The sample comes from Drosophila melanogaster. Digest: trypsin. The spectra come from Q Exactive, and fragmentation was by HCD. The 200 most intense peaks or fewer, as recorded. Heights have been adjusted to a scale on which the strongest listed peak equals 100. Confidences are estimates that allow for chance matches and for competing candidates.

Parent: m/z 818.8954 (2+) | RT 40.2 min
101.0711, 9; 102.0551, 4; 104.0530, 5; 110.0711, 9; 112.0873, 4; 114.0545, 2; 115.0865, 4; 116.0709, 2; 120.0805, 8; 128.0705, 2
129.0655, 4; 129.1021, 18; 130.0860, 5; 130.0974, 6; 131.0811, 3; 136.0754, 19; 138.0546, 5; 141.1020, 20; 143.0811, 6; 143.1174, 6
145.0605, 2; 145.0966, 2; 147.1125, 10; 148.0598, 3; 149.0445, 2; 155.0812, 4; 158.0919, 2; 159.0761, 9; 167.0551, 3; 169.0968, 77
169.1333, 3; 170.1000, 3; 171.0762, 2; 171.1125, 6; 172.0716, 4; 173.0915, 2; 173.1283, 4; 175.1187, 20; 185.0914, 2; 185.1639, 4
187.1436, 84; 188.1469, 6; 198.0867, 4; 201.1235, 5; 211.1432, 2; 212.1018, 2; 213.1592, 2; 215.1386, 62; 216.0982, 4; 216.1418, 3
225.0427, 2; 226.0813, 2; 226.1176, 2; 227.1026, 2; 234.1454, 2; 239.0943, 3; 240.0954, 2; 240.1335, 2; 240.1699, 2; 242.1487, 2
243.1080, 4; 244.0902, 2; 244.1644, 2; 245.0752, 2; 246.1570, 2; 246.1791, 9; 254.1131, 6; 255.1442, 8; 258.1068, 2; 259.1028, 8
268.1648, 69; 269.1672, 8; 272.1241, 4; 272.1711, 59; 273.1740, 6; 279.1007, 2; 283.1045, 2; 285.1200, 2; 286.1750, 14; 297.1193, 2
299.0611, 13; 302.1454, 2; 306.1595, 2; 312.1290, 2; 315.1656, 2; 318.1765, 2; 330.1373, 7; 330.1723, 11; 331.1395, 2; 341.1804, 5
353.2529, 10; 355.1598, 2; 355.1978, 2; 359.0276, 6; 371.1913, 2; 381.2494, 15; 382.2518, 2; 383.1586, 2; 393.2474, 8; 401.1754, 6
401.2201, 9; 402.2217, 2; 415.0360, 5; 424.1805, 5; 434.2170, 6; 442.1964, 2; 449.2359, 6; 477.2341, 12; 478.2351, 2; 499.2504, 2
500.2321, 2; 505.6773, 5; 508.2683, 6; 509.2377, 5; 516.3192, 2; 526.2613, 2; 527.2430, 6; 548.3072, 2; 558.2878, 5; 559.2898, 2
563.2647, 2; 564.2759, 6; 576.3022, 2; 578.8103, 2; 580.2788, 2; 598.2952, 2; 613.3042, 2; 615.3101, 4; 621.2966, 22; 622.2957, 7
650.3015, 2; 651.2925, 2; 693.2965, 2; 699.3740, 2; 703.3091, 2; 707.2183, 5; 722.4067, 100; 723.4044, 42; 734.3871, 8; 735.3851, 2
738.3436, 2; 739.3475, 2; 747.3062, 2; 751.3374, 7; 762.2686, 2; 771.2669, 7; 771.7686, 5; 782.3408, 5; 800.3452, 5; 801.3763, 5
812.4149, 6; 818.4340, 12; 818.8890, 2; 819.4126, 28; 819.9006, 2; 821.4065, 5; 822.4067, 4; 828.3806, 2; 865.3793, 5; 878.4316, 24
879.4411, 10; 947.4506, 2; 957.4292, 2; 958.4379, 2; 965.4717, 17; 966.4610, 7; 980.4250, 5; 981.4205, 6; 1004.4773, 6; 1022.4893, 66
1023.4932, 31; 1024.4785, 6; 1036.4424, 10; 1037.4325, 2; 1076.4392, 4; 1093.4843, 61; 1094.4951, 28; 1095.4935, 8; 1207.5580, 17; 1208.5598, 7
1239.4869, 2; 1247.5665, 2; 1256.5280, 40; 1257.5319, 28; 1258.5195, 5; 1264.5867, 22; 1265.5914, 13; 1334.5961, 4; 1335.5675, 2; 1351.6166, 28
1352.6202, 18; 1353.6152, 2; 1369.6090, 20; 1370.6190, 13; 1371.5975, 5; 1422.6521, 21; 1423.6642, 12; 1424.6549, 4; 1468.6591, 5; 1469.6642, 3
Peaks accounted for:
y1 +R: 175.1187
y2 +P: 272.1711
y4 +YE: 564.2759
y5 +G: 621.2966
y6 +L: 734.3871
y7 +S: 821.4065
y8 +G: 878.4316
y9 +S: 965.4717
y10 +G: 1022.4893
y12 +NA: 1207.5580
y13 +G: 1264.5867
y14 +S: 1351.6166
y15 +A: 1422.6521
b2 +TL: 215.1386
b3 +A: 286.1750
b7: 615.3101
y1-NH3: 158.0919
y2-NH3: 255.1442
y9-H2O: 947.4506
y10-H2O: 1004.4773
y13-NH3: 1247.5665
y14-NH3: 1334.5961
y15-NH3 2+: 703.3091
b3-H2O: 268.1648
b4-H2O: 355.1978
b6-H2O: 526.2613
b6-NH3: 527.2430
a2: 187.1436
internal AG-CO: 101.0711
internal AG: 129.0655
internal AS-CO: 131.0811
internal LG-CO: 143.1174
internal SG: 145.0605
internal AS: 159.0761
internal LG: 171.1125
internal GN: 172.0716
internal SL-CO: 173.1283
internal ASG-H2O: 198.0867
internal SL: 201.1235
internal ASG: 216.0982
internal EP: 227.1026
internal GNA: 243.1080
internal SGN: 259.1028
internal GSLG: 315.1656
internal ASGN: 330.1373
imm(E): 102.0551
imm(R-NH3): 112.0873
imm(Y): 136.0754
a2 isotope: 188.1469
b2 isotope: 216.1418
b3-H2O isotope: 269.1672
y2 isotope: 273.1740
internal ASGN isotope: 331.1395
y5 isotope: 622.2957
y6 isotope: 735.3851
y7 isotope: 822.4067
y8 isotope: 879.4411
y10 isotope: 1023.4932
y12 isotope: 1208.5598
y13 isotope: 1265.5914
y14 isotope: 1352.6202
y14 2nd isotope: 1353.6152
y15 isotope: 1423.6642
Peptide candidates:
* TLASGNAGSGSLGYEPR - 90%
Mods: none | Elemental formula: C68H109N21O26 | Theoretical neutral mass: 1635.7853 Da | Error: -5.5 ppm | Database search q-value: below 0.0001